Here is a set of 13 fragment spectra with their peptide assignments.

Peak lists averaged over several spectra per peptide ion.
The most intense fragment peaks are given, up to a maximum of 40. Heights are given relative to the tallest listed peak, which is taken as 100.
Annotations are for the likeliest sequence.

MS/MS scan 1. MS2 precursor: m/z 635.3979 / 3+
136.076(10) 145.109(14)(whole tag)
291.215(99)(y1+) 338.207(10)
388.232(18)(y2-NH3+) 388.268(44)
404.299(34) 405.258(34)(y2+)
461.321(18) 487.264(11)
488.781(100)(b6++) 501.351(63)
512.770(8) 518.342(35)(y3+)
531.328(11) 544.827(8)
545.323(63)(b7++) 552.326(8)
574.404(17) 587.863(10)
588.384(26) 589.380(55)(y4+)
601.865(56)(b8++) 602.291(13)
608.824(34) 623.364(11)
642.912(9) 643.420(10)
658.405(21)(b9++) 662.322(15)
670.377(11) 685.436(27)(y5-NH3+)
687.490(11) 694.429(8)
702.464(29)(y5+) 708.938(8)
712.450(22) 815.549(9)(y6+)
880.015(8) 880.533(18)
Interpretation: (+144.10)-TITEK(+144.10)DLLLAINK(+144.10)
Probability correct: 99%
Alternatives: nothing close
Matched intensity: 55%; Residues whose order the peaks leave open: T1-D6

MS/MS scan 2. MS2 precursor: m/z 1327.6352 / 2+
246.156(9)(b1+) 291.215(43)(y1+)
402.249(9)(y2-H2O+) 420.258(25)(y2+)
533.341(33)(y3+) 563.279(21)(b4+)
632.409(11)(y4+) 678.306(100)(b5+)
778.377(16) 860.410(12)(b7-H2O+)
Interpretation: (+144.10)-TSTEDVTTSNENNENNQVLEK(+144.10)
Probability correct: 90%
Alternatives: nothing close
Matched intensity: 94%; Residues whose order the peaks leave open: S2-E4, V6-Q17

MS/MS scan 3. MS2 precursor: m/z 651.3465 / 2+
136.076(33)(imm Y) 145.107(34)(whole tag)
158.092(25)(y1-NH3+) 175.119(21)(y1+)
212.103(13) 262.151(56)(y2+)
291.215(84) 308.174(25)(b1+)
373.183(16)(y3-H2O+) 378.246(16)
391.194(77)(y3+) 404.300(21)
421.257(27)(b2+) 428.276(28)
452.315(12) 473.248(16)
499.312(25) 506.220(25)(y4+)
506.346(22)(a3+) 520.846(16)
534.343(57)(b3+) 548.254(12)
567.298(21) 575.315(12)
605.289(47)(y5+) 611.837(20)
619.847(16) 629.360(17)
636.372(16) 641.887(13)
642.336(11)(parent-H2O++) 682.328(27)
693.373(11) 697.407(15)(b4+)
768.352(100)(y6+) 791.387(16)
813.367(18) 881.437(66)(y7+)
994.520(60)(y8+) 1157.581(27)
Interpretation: (+144.10)-YLIYVDESR
Probability correct: 99%
Alternatives: nothing close
Matched intensity: 61%; Residues whose order the peaks leave open: none

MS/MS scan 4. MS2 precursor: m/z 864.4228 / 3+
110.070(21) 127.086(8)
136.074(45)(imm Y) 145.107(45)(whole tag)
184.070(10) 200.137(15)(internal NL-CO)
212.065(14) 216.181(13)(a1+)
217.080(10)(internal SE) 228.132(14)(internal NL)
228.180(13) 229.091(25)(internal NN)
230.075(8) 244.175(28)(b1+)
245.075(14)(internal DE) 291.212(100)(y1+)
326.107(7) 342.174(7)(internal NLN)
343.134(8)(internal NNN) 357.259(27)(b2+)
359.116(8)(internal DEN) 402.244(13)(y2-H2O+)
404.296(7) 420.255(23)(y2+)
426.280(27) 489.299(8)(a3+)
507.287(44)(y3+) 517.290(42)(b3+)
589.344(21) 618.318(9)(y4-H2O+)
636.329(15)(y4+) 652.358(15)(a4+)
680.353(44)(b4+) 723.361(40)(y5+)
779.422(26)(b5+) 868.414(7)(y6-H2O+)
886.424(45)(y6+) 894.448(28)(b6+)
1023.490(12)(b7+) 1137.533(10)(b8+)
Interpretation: (+144.10)-VIC(+57.02)YVDENLNNNIYSESEK(+144.10)
Probability correct: 99%
Alternatives: nothing close
Matched intensity: 84%; Residues whose order the peaks leave open: L9-I13

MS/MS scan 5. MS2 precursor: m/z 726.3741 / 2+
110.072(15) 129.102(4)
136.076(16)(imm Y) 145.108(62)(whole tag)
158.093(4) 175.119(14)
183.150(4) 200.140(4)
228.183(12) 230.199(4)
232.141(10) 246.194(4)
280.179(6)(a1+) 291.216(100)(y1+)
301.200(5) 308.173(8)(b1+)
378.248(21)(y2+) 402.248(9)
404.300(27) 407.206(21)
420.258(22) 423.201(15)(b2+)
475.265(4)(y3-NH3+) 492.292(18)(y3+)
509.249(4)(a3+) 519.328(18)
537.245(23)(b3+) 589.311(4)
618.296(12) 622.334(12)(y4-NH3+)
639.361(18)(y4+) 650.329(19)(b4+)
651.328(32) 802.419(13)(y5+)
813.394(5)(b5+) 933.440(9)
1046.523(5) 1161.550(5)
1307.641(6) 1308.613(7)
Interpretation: (+144.10)-YDNLYFNSK(+144.10)
Probability correct: 99%
Alternatives: nothing close
Matched intensity: 57%; Residues whose order the peaks leave open: none

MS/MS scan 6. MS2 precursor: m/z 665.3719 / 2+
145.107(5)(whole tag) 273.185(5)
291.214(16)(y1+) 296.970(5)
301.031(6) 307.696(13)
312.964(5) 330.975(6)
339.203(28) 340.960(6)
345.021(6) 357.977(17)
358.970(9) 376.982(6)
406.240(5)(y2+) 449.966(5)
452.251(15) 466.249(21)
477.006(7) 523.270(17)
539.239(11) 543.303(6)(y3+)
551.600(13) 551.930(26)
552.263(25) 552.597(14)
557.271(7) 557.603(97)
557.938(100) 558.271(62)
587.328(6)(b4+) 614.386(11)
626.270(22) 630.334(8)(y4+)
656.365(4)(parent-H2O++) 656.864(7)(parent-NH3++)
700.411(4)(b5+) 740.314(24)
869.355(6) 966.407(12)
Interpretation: (+144.10)-VQTNLSHDK(+144.10)
Probability correct: 90%
Alternatives: nothing close
Matched intensity: 9%; Residues whose order the peaks leave open: V1-N4

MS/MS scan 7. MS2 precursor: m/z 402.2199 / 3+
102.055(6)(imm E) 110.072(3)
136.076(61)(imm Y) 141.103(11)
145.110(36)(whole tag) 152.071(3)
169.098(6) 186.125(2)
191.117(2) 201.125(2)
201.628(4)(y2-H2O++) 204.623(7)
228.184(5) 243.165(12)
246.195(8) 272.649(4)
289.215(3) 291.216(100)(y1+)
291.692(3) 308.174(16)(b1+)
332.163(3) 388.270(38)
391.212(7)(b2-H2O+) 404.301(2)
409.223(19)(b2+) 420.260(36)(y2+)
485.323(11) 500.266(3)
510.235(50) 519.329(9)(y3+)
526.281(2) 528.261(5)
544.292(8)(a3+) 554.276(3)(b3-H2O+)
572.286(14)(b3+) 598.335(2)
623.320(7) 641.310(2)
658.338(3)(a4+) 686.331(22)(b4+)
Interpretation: (+144.10)-YTYNVEK(+144.10)
Probability correct: 99%
Alternatives: nothing close
Matched intensity: 64%; Residues whose order the peaks leave open: none

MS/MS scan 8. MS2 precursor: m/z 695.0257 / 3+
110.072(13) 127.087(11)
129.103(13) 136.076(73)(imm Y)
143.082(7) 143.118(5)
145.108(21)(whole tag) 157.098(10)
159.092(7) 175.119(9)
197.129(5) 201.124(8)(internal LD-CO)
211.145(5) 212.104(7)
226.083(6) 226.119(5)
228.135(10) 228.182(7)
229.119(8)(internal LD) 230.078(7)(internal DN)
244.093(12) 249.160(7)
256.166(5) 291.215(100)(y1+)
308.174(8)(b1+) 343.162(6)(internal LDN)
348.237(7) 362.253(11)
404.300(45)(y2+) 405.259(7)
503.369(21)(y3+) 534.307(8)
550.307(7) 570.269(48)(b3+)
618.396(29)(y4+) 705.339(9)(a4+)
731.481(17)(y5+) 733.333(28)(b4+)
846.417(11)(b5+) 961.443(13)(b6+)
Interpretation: (+144.10)-YFDYLDNNYLDVLK(+144.10)
Probability correct: 99%
Alternatives: nothing close
Matched intensity: 71%; Residues whose order the peaks leave open: F2-D3, N7-Y9

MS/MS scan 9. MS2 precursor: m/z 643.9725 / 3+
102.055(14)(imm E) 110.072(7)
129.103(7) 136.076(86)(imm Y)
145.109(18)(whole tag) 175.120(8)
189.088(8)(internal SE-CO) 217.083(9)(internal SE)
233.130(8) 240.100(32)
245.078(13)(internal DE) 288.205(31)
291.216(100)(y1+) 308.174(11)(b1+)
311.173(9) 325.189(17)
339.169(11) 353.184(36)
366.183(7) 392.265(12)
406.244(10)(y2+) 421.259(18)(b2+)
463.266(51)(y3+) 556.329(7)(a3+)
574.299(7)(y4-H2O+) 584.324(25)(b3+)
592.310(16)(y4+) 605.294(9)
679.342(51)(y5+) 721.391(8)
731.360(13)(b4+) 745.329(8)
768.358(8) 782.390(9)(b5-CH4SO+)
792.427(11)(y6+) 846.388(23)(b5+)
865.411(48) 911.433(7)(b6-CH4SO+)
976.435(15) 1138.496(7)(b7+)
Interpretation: (+144.10)-YLYM(+15.99)DEYLSEGDK(+144.10)
Probability correct: 99%
Alternatives: nothing close
Matched intensity: 65%; Residues whose order the peaks leave open: E6-Y7

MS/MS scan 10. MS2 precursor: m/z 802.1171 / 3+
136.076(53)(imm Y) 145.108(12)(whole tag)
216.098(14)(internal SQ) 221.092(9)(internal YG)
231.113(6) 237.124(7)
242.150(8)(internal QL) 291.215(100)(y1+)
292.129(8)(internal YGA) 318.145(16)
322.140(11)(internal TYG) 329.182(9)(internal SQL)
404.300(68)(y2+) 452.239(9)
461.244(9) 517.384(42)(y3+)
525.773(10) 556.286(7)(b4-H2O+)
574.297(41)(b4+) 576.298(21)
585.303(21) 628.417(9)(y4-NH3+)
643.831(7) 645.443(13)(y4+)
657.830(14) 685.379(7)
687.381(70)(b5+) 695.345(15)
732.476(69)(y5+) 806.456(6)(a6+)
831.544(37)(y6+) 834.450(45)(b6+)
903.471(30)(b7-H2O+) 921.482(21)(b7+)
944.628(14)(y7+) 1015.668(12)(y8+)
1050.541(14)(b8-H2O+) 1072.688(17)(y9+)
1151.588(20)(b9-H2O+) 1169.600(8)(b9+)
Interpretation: (+144.10)-VNSELFSFTYGALVSQLLK(+144.10)
Probability correct: 99%
Alternatives: nothing close
Matched intensity: 84%; Residues whose order the peaks leave open: V1-E4, F8-T9

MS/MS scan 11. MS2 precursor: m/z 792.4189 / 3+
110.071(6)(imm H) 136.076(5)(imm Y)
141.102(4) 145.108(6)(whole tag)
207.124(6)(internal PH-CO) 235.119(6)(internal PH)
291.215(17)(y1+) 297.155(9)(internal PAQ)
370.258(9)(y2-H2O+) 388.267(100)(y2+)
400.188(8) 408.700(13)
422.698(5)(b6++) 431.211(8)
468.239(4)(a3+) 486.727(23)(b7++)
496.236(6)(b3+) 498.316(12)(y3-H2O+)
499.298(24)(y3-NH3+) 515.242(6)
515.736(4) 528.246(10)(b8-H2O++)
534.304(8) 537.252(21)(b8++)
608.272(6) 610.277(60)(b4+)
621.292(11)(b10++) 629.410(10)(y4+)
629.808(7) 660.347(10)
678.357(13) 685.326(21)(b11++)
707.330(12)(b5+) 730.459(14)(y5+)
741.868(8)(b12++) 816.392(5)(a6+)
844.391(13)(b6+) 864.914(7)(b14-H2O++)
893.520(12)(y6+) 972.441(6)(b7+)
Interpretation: (+144.10)-YGMNPHQTPAQLYTLQPK(+144.10)
Probability correct: 99%
Alternatives: nothing close
Matched intensity: 84%; Residues whose order the peaks leave open: Y1-M3, P9-A10, L15-Q16

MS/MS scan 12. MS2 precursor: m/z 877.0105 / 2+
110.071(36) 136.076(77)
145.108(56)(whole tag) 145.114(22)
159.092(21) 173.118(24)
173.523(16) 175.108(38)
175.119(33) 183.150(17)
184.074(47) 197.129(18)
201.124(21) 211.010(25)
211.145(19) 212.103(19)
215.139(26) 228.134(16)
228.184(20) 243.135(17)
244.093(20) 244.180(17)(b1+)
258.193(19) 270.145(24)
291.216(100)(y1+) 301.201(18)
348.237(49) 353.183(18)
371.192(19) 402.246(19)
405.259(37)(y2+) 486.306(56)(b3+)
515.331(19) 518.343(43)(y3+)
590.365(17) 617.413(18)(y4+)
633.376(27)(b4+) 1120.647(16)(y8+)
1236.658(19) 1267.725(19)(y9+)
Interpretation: (+144.10)-VLEFFENLVLNK(+144.10)
Probability correct: 99%
Alternatives: nothing close
Matched intensity: 34%; Residues whose order the peaks leave open: L2-E3, F5-L8

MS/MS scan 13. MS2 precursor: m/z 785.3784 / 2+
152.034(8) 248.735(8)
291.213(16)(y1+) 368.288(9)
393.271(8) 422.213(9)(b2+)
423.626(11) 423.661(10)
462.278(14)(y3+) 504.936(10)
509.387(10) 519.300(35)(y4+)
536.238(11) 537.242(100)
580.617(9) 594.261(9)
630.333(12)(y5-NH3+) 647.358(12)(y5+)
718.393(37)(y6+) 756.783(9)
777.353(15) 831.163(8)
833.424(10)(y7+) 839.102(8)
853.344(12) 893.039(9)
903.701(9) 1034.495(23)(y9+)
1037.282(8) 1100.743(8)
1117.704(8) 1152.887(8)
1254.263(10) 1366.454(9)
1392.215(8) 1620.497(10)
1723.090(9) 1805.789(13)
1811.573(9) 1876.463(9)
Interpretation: (+144.10)-YNNSNDAQGGNK(+144.10)
Probability correct: 99%
Alternatives: nothing close
Matched intensity: 30%; Residues whose order the peaks leave open: Y1-N2, S4-N5, G10-N11

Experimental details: The material is from Plasmodium falciparum. Fragmented using HCD.